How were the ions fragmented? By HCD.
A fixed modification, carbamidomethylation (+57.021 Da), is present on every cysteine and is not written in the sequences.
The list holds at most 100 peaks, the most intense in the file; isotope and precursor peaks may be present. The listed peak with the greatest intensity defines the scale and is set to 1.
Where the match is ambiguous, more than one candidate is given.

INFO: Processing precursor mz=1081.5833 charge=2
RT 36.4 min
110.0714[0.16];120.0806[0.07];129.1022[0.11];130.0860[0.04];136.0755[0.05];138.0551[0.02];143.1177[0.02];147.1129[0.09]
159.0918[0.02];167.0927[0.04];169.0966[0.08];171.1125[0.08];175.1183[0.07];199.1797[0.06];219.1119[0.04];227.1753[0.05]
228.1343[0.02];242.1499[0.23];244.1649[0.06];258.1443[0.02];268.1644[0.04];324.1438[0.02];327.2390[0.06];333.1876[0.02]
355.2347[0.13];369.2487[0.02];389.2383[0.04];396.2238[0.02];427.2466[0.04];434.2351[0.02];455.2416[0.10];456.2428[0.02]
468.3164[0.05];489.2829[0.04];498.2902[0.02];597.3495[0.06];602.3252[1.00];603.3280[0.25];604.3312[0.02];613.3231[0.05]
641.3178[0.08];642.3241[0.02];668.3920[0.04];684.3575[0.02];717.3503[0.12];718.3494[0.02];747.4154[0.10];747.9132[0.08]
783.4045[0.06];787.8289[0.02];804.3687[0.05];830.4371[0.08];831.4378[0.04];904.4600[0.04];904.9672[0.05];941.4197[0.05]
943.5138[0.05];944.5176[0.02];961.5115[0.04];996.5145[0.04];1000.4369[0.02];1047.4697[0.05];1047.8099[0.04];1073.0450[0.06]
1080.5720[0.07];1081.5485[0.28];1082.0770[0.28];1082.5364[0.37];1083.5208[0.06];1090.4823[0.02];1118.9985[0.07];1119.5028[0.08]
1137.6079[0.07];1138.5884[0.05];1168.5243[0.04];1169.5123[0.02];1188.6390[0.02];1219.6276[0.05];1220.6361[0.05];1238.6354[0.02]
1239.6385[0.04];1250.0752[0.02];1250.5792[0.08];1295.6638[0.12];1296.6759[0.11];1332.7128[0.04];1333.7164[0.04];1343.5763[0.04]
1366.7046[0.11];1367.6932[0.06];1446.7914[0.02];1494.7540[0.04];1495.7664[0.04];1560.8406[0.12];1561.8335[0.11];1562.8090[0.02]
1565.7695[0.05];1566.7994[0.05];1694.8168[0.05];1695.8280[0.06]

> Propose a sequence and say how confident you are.
AVALLEAQAGTGHIIDPATSAR
Confidence in the match: secure

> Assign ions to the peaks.
y6+ (602.3252), y6+ iso1 (603.3280), b3+ (242.1499), Imm-H (110.0714), b4+ (355.2347), y13+ (1295.6638), b16+ (1560.8406), y7+ (717.3503), y14+ (1366.7046), y13+ iso1 (1296.6759), b16+ iso1 (1561.8335), y8+ (830.4371), b2+ (171.1125), int PA (169.0966), y11+ (1137.6079), y1+ (175.1183), y17+ iso1 (1695.8280), y16++ (783.4045), a4+ (327.2390), b6+ (597.3495), parent-NH3++ (1073.0450), int LL-CO (199.1797), y16+ (1565.7695), b13+ (1219.6276), y18++ iso1 (904.9672), b5+ (468.3164), y9+ (943.5138), int LL (227.1753), y17+ (1694.8168), b13+ iso1 (1220.6361), b14+ (1332.7128), y15+ (1494.7540), b14+ iso1 (1333.7164), b7+ (668.3920), y20++ (996.5145), y15+ iso1 (1495.7664), y18++ (904.4600), y8+ iso1 (831.4378), y6+ iso2 (604.3312), y4+ (434.2351), a2+ (143.1177), y3+ (333.1876), y7+ iso1 (718.3494), y9+ iso1 (944.5176), y12+ (1238.6354)